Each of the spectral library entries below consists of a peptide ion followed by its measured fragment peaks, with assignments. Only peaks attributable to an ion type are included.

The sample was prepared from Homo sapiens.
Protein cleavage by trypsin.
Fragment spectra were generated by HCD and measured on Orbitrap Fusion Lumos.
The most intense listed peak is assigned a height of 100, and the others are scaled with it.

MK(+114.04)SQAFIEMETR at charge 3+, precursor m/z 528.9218
665.291(100) <y5>
536.248(51) <y4>
778.373(47) <y6>
660.312(42) <b5>
807.380(37) <b6>
276.166(27) <y2>
405.208(17) <y3>
647.279(17) <y5-H2O>
175.118(10) <y1>
925.448(9) <y7>
243.133(7) <int IE>
789.369(6) <b6-H2O>
215.138(6) <int IE-CO>
387.197(5) <y3-H2O>
259.140(4) <y2-NH3>
216.098(4) <int SQ>
461.220(4) <b3>
374.183(4) <b2>
Confidence: 0.99

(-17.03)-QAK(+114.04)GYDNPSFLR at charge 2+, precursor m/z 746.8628
1068.510(100) <y9>
619.357(64) <y5>
848.427(46) <y7>
733.400(42) <y6>
1011.491(28) <y8>
425.216(28) <b3>
288.202(12) <y2>
435.275(12) <y3>
175.119(11) <y1>
655.822(10) <y10^2+>
522.311(9) <y4>
578.257(7) <int K(+114.04)GYD>
463.229(7) <int K(+114.04)GY>
300.166(6) <int K(+114.04)G>
Confidence: 0.99

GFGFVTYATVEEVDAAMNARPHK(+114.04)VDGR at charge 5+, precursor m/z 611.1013
826.407(100) <y14^2+>
733.376(55) <y12^2+>
177.102(51) <a2>
1004.984(47) <y17^2+>
697.858(46) <y11^2+>
768.895(41) <y13^2+>
875.943(39) <y15^2+>
232.140(29) <y2>
940.461(27) <y16^2+>
632.337(26) <y10^2+>
205.096(21) <b2>
173.128(19) <int VT-CO>
201.122(19) <int VT>
262.118(14) <b3>
584.297(14) <y15^3+>
551.274(14) <y14^3+>
670.325(13) <y17^3+>
259.092(13) <int EE>
627.313(12) <y16^3+>
489.253(12) <y12^3+>
995.977(11) <y17-H2O^2+>
237.122(11) <int TY-CO>
575.316(11) <y9^2+>
1054.525(10) <y18^2+>
926.439(10) <b9-H2O>
512.928(9) <y13^3+>
703.351(8) <y18^3+>
183.112(8) <int VT-H2O>
508.257(7) <b5>
229.117(7) <int VE>
265.119(7) <int TY>
760.712(7) <y20^3+>
1140.561(7) <y20^2+>
817.896(7) <y14-NH3^2+>
318.143(7) <int TYA-H2O>
215.103(6) <int VD>
922.488(6) <y7>
754.355(6) <b7-H2O>
336.154(6) <int TYA>
231.097(6) <int EE-CO>
Confidence: 0.99